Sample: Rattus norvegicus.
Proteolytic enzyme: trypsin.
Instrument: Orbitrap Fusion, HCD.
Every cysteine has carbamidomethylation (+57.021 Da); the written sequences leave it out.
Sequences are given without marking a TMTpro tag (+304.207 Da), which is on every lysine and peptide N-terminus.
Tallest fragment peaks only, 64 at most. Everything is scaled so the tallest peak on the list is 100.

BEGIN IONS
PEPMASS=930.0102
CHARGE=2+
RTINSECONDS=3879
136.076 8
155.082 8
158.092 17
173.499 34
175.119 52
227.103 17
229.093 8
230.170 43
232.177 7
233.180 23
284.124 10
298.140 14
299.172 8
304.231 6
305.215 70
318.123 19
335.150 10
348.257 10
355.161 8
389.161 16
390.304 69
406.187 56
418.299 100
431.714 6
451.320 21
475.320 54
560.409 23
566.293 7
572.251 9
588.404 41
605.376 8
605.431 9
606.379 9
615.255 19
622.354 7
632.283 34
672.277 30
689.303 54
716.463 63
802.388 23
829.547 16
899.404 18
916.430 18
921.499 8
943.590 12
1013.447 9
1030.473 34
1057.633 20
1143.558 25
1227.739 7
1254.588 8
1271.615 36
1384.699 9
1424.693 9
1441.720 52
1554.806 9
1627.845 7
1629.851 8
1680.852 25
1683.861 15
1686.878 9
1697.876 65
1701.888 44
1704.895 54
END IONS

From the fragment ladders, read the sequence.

The neutral mass of the precursor (m/z 930.0102, 2+) is 1858.006 Da.

y series, C-terminal end first, starting from the mass of water plus a proton (19.018):
y1 175.119: +156.101 = R
y2 335.150: +160.031 = C(+57.02)
y3 406.187: +71.037 = A
y5 632.283: +226.096 = possibly E + P (order not shown)
y6 689.303: +57.020 = G
y7 802.388: +113.085 = L/I
y8 916.430: +114.042 = N
y9 1030.473: +114.043 = N
y10 1143.558: +113.085 = L/I
y11 1271.615: +128.057 = Q
y12 1384.699: +113.084 = L/I
y13 1441.720: +57.021 = G
Remainder from the last y ion to MH+: 417.29 = L/I with the terminal +304.21

Series: b; read from: N-terminus; start: a proton (1.007):
b1 418.299: +417.292 = L/I with the terminal +304.21
b2 475.320: +57.021 = G
b3 588.404: +113.084 = L/I
b4 716.463: +128.059 = Q
b5 829.547: +113.084 = L/I
b6 943.590: +114.043 = N
b7 1057.633: +114.043 = N
b9 1227.739: +170.106 = possibly A + V, or G + L/I (order not shown)

These steps get as far as LGLQLNNLG(226.096 Da)ACR, leaving the gaps open. Any L could be I.

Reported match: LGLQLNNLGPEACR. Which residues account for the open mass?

226.096 Da is PE, whose residues add up to 226.095.
Peptide mass: 1858.006 Da (calculated).

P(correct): 99%
Ions assigned: 175.12 [y1+] | 335.15 [y2+] | 406.19 [y3+] | 632.28 [y5+] | 689.30 [y6+] | 802.39 [y7+] | 916.43 [y8+] | 1030.47 [y9+] | 1143.56 [y10+] | 1271.62 [y11+] | 1384.70 [y12+] | 1441.72 [y13+] | 418.30 [b1+] | 475.32 [b2+] | 588.40 [b3+] | 716.46 [b4+] | 829.55 [b5+] | 943.59 [b6+] | 1057.63 [b7+] | 1227.74 [b9+] | 158.09 [y1-NH3+] | 318.12 [y2-NH3+] | 389.16 [y3-NH3+] | 615.26 [y5-NH3+] | 672.28 [y6-NH3+] | 899.40 [y8-NH3+] | 1013.45 [y9-NH3+] | 1254.59 [y11-NH3+] | 1424.69 [y13-NH3+] | 390.30 [a1+] | 560.41 [a3+] | 921.50 [precursor-NH3++] | 155.08 [int. GP] | 227.10 [int. PE] | 229.09 [int. NN] | 284.12 [int. GPE] | 298.14 [int. PEA] | 299.17 [int. GLQ] | 355.16 [int. GPEA] | 305.22 [whole tag]